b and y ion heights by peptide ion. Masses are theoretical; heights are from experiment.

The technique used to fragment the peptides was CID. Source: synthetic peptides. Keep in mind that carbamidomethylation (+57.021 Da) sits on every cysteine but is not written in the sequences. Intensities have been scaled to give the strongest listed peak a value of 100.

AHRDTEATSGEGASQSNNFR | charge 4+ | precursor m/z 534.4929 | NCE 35
160.749,"1" "b4(3+)"
175.119,"2" "y1"
183.106,"1" "b3(2+)"
209.103,"1" "b2"
237.445,"1" "b6(3+)"
261.124,"1" "b7(3+)"
275.640,"2" "y4(2+)"
291.143,"1" "b5(2+)"
294.807,"1" "b8(3+)"
319.156,"5" "y5(2+)"
322.187,"10" "y2"
355.664,"5" "b6(2+)"
383.186,"11" "y6(2+)"
385.839,"3" "b11(3+)"
391.183,"10" "b7(2+)"
404.846,"7" "b12(3+)"
426.702,"23" "y7(2+)"
428.525,"34" "b13(3+)"
436.230,"7" "y3"
441.707,"18" "b8(2+)"
457.536,"45" "b14(3+)"
462.220,"3" "y8(2+)"
480.231,"9" "b4"
485.223,"12" "b9(2+)"
500.222,"10" "b15(3+)"
513.734,"10" "b10(2+)"
529.233,"1" "b16(3+)"
550.273,"24" "y4"
555.252,"3" "y10(2+)"
567.247,"3" "b17(3+)"
578.255,"24" "b11(2+)"
581.279,"1" "b5"
583.763,"12" "y11(2+)"
605.261,"18" "b18(3+)"
606.766,"26" "b12(2+)"
627.279,"6" "y12(2+)"
637.305,"46" "y5"
642.284,"100" "b13(2+)"
654.284,"9" "b19(3+)"
685.800,"33" "b14(2+)"
710.322,"2" "b6"
713.321,"2" "y14(2+)"
749.829,"17" "b15(2+)"
765.364,"13" "y6"
781.359,"2" "b7"
793.346,"4" "b16(2+)"
828.366,"1" "y16(2+)"
850.367,"1" "b17(2+)"
852.396,"6" "y7"
882.406,"1" "b8"
907.388,"1" "b18(2+)"
923.433,"1" "y8"
963.930,"1" "y18(2+)"
969.438,"1" "b9"
980.454,"1" "y9"
1212.524,"1" "b12"

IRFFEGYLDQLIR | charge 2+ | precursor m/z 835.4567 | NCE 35
270.192,"3" "b2"
288.203,"1" "y2"
379.232,"1" "y6(2+)"
401.287,"2" "y3"
417.261,"1" "b3"
457.232,"1" "b7(2+)"
489.274,"1" "y8(2+)"
529.346,"80" "y4"
564.329,"4" "b4"
571.287,"1" "b9(2+)"
627.330,"2" "y10(2+)"
635.317,"1" "b10(2+)"
644.373,"6" "y5"
691.859,"4" "b11(2+)"
693.372,"26" "b5"
748.401,"2" "b12(2+)"
750.393,"2" "b6"
757.457,"6" "y6"
778.915,"5" "y12(2+)"
913.457,"6" "b7"
920.520,"4" "y7"
977.541,"41" "y8"
1026.541,"6" "b8"
1106.584,"9" "y9"
1141.568,"100" "b9"
1253.652,"8" "y10"
1269.626,"6" "b10"
1382.710,"7" "b11"
1400.721,"18" "y11"
1495.794,"9" "b12"
1556.822,"1" "y12"

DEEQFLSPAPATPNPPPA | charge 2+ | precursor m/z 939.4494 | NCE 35
284.160,"8" "y3"
374.119,"1" "b3"
381.213,"83" "y4"
495.256,"2" "y5"
502.178,"2" "b4"
592.309,"17" "y6"
649.246,"7" "b5"
693.357,"19" "y7"
762.330,"12" "b6"
764.394,"4" "y8"
849.362,"21" "b7"
861.446,"36" "y9"
932.484,"7" "y10"
946.415,"1" "b8"
1017.452,"14" "b9"
1029.536,"4" "y11"
1114.505,"1" "b10"
1116.568,"5" "y12"
1185.542,"13" "b11"
1229.652,"1" "y13"
1286.590,"20" "b12"
1376.721,"2" "y14"
1383.643,"2" "b13"
1497.686,"100" "b14"
1504.779,"1" "y15"
1594.738,"9" "b15"
1691.791,"1" "b16"

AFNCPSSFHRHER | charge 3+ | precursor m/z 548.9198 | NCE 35
175.119,"2" "y1"
219.113,"5" "b2"
221.114,"1" "y3(2+)"
299.164,"1" "y4(2+)"
304.162,"4" "y2"
333.156,"2" "b3"
367.694,"1" "y5(2+)"
441.220,"2" "y3"
441.228,"2" "y6(2+)"
484.744,"2" "y7(2+)"
493.186,"5" "b4"
524.719,"1" "b9(2+)"
576.786,"35" "y9(2+)"
590.239,"1" "b5"
597.322,"1" "y4"
602.769,"1" "b10(2+)"
671.299,"1" "b11(2+)"
677.271,"1" "b6"
713.823,"100" "y11(2+)"
734.380,"1" "y5"
735.820,"2" "b12(2+)"
764.303,"1" "b7"
787.357,"2" "y12(2+)"
881.449,"1" "y6"
911.372,"1" "b8"
968.481,"1" "y7"
1048.431,"1" "b9"
1055.513,"1" "y8"

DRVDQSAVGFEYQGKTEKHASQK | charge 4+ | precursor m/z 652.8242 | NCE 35
186.106,"1" "b3(2+)"
217.124,"1" "y4(2+)"
272.135,"1" "b2"
275.171,"1" "y2"
285.653,"2" "y5(2+)"
307.648,"1" "b5(2+)"
310.166,"1" "y8(3+)"
349.701,"1" "y6(2+)"
351.164,"1" "b6(2+)"
352.865,"1" "y9(3+)"
362.203,"1" "y3"
371.204,"1" "b3"
386.683,"3" "b7(2+)"
414.222,"1" "y7(2+)"
433.241,"2" "y4"
436.217,"2" "b8(2+)"
464.728,"3" "b9(2+)"
464.746,"3" "y8(2+)"
468.913,"3" "y12(3+)"
486.231,"3" "b4"
511.927,"1" "y13(3+)"
528.793,"1" "y9(2+)"
538.262,"1" "b10(2+)"
557.304,"2" "y10(2+)"
560.937,"9" "b15(3+)"
560.950,"9" "y14(3+)"
570.299,"4" "y5"
579.957,"21" "y15(3+)"
594.620,"1" "b16(3+)"
602.783,"1" "b11(2+)"
612.979,"25" "y16(3+)"
614.289,"8" "b5"
621.333,"4" "y11(2+)"
636.659,"8" "y17(3+)"
665.669,"1" "y18(3+)"
680.332,"1" "b18(3+)"
684.315,"3" "b12(2+)"
698.394,"2" "y6"
701.321,"7" "b6"
702.865,"22" "y12(2+)"
726.019,"1" "b19(3+)"
746.698,"1" "y20(3+)"
749.698,"1" "b20(3+)"
767.386,"18" "y13(2+)"
772.358,"31" "b7"
776.855,"1" "b14(2+)"
778.708,"1" "b21(3+)"
779.721,"1" "y21(3+)"
821.395,"6" "b22(3+)"
827.437,"6" "y7"
831.754,"1" "y22(3+)"
840.921,"24" "y14(2+)"
869.431,"100" "y15(2+)"
871.427,"12" "b8"
918.966,"34" "y16(2+)"
928.448,"6" "b9"
928.485,"6" "y8"
954.484,"5" "y17(2+)"
955.948,"4" "b17(2+)"
998.000,"2" "y18(2+)"
1019.995,"4" "b18(2+)"
1056.580,"1" "y9"
1075.517,"1" "b10"
1113.601,"1" "y10"
1119.543,"1" "y20(2+)"
1169.077,"1" "y21(2+)"
1204.559,"1" "b11"
1231.588,"1" "b22(2+)"
1367.623,"1" "b12"
1404.723,"1" "y12"
1495.681,"1" "b13"
1552.703,"1" "b14"

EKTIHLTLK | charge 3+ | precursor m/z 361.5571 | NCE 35
147.113,"32" "y1"
180.100,"1" "b3(2+)"
181.126,"1" "y3(2+)"
237.668,"10" "y4(2+)"
258.145,"4" "b2"
260.197,"7" "y2"
305.171,"19" "b5(2+)"
306.197,"32" "y5(2+)"
361.245,"4" "y3"
362.739,"4" "y6(2+)"
412.237,"5" "b7(2+)"
413.263,"67" "y7(2+)"
468.779,"100" "b8(2+)"
472.277,"7" "b4"
474.329,"81" "y4"
477.311,"28" "y8(2+)"
609.336,"3" "b5"
611.388,"9" "y5"
722.420,"1" "b6"
724.472,"1" "y6"
823.467,"1" "b7"

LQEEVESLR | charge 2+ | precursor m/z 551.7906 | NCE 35
175.119,"1" "y1"
242.150,"32" "b2"
288.203,"2" "y2"
371.193,"8" "b3"
375.235,"11" "y3"
431.219,"1" "y7(2+)"
495.249,"9" "y8(2+)"
500.235,"7" "b4"
504.278,"17" "y4"
599.304,"6" "b5"
603.346,"13" "y5"
728.346,"5" "b6"
732.389,"19" "y6"
815.378,"1" "b7"
861.431,"100" "y7"
928.462,"2" "b8"
989.490,"1" "y8"

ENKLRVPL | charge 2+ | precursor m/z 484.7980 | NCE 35
229.155,"100" "y2"
243.140,"3" "b4(2+)"
244.093,"5" "b2"
299.208,"1" "y5(2+)"
321.190,"1" "b5(2+)"
328.223,"12" "y3"
363.255,"31" "y6(2+)"
372.188,"8" "b3"
419.251,"65" "b7(2+)"
420.277,"94" "y7(2+)"
485.272,"1" "b4"
597.408,"61" "y5"
641.373,"4" "b5"
725.503,"19" "y6"
740.441,"62" "b6"
837.494,"6" "b7"
839.546,"3" "y7"

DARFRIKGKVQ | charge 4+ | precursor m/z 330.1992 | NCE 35
147.076,"9" "y1"
172.090,"1" "b3(2+)"
187.071,"2" "b2"
187.124,"2" "y5(3+)"
216.119,"5" "b5(3+)"
216.134,"5" "y4(2+)"
246.145,"5" "y2"
253.814,"1" "b6(3+)"
276.852,"4" "y7(3+)"
280.182,"2" "y5(2+)"
296.512,"4" "b7(3+)"
323.675,"2" "b5(2+)"
325.875,"1" "y8(3+)"
336.724,"2" "y6(2+)"
358.217,"11" "b9(3+)"
374.240,"4" "y3"
377.908,"8" "y9(3+)"
391.240,"100" "b10(3+)"
401.588,"25" "y10(3+)"
431.261,"14" "y4"
444.264,"29" "b7(2+)"
472.775,"4" "b8(2+)"
488.309,"2" "y8(2+)"
490.241,"1" "b4"
536.822,"7" "b9(2+)"
559.356,"1" "y5"
566.359,"1" "y9(2+)"
601.878,"1" "y10(2+)"
759.426,"1" "b6"

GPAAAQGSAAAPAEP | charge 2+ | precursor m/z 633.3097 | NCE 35
226.119,"1" "b3"
245.113,"2" "y2"
297.156,"2" "b4"
316.150,"1" "y3"
368.193,"2" "b5"
413.203,"62" "y4"
484.240,"16" "y5"
496.251,"5" "b6"
553.273,"1" "b7"
555.277,"3" "y6"
626.314,"1" "y7"
640.305,"1" "b8"
711.342,"4" "b9"
713.346,"1" "y8"
770.368,"3" "y9"
782.379,"23" "b10"
853.416,"100" "b11"
898.427,"2" "y10"
950.469,"1" "b12"
969.464,"2" "y11"
1021.506,"10" "b13"
1040.501,"1" "y12"
1111.538,"1" "y13"
1150.549,"55" "b14"